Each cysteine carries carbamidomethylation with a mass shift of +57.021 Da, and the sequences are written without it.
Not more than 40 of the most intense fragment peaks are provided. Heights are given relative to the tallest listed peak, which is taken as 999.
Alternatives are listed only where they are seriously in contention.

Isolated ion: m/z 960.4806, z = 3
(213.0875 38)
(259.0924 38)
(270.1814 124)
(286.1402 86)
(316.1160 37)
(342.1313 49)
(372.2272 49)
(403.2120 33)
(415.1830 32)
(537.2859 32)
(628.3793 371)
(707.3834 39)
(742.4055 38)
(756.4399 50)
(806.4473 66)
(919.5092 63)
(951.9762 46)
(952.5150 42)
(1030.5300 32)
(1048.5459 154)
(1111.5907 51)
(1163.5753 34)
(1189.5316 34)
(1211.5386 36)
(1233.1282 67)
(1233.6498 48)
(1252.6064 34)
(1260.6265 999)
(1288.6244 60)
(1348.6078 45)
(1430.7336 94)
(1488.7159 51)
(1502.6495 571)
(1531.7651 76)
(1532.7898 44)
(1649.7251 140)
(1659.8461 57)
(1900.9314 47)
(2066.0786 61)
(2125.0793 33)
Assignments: {"213.0875": "int. PD", "259.0924": "int. EE", "270.1814": "int. VGL", "286.1402": "b3", "316.1160": "int. GEE", "342.1313": "int. PDE", "415.1830": "b4", "628.3793": "y6", "756.4399": "y7", "919.5092": "y8", "1030.5300": "y9-H2O", "1048.5459": "y9", "1111.5907": "y21^2+", "1163.5753": "y10", "1233.1282": "y23^2+", "1260.6265": "y11", "1430.7336": "y13", "1488.7159": "b15-H2O", "1531.7651": "y14", "1659.8461": "y15", "2066.0786": "y19"}
Assignment: VGEEN(+0.98)QGVVGLHQTGIPDEYQPGLSVR
Estimated probability: 70%
Other possibilities: VGEENQ(+0.98)GVVGLHQTGIPDEYQPGLSVR - 20%; VGEENQGVVGLHQTGIPDEYQPGLSVR with an M+1 precursor - 5%
From protein: Major membrane protein I (mmpI3, A0ABY3YTV6); Location: 408-434; Protein's organism: Streptomyces rimosus

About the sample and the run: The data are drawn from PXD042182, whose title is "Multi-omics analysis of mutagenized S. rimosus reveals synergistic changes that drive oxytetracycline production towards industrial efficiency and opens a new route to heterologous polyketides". Sample: Streptomyces rimosus subsp. rimosus. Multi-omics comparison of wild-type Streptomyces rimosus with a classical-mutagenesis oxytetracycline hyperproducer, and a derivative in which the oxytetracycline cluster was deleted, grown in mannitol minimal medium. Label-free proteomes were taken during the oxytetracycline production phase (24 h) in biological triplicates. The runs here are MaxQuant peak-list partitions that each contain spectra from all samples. Conditions of this sample: material: cells. The enzyme used for digestion was trypsin. The data come from Q Exactive HF. Note that fragments of known charge are reported as if singly charged.